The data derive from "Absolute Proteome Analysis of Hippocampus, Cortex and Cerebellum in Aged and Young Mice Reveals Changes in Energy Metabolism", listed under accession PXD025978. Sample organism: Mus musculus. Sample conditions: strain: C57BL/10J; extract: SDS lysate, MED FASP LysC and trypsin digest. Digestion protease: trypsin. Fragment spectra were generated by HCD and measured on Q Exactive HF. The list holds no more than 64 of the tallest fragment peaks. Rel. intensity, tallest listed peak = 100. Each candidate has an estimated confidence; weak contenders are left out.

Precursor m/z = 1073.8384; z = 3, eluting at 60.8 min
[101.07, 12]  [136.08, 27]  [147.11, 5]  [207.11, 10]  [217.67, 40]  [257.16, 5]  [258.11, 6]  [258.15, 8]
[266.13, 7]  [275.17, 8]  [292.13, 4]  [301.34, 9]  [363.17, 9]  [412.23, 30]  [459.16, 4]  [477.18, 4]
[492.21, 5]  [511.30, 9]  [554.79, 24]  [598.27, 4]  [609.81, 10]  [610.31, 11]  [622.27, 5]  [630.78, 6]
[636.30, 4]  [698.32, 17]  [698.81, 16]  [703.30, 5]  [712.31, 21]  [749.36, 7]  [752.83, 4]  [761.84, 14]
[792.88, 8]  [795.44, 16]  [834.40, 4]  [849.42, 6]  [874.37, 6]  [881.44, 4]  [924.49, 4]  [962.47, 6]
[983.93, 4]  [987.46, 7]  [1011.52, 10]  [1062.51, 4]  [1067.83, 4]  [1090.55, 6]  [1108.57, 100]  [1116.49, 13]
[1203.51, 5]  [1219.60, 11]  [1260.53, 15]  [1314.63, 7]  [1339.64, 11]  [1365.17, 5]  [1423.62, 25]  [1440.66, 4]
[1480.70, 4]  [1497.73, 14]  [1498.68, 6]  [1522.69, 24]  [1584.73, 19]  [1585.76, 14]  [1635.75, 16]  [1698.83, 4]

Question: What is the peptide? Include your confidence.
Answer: AYQETSGHLESGYVISGTCQPSEGNLVHQK (prob. 0.99)

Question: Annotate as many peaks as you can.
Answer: 147.11 [y1], 275.17 [y2], 412.23 [y3], 511.30 [y4], 795.44 [y7], 924.49 [y8], 1011.52 [y9], 1108.57 [y10], 554.79 [y10++], 1339.64 [y12], 1497.73 [y14], 749.36 [y14++], 1584.73 [y15], 792.88 [y15++], 849.42 [y16++], 363.17 [b3], 492.21 [b4], 874.37 [b8], 987.46 [b9], 1116.49 [b10], 1203.51 [b11], 1260.53 [b12], 630.78 [b12++], 1423.62 [b13], 712.31 [b13++], 1522.69 [b14], 761.84 [b14++], 1635.75 [b15], 257.16 [y2-H2O], 258.15 [y2-NH3], 1090.55 [y10-H2O], 1219.60 [y11-NH3], 609.81 [y11-H2O++], 610.31 [y11-NH3++], 1480.70 [y14-NH3], 622.27 [b12-NH3++], 703.30 [b13-H2O++], 752.83 [b14-H2O++], 983.93 [b19-NH3++], 207.11 [a2], 1067.83 [parent-H2O+++], 258.11 [internal-QE], 266.13 [internal-HQ], 292.13 [internal-YQ], 101.07 [immonium Q], 136.08 [immonium Y]

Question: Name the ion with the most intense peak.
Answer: For m/z 1108.57, the assignment is y10: the last 10 residues (PSEGNLVHQK), charge 1+.

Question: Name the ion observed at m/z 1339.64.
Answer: It is y12 at m/z 1339.64: the last 12 residues (CQPSEGNLVHQK), charge 1+.

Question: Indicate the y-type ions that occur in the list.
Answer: y1, y2, y3, y4, y7, y8, y9, y10, y12, y14, y15 and y16.

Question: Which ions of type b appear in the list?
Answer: b3, b4, b8, b9, b10, b11, b12, b13, b14 and b15.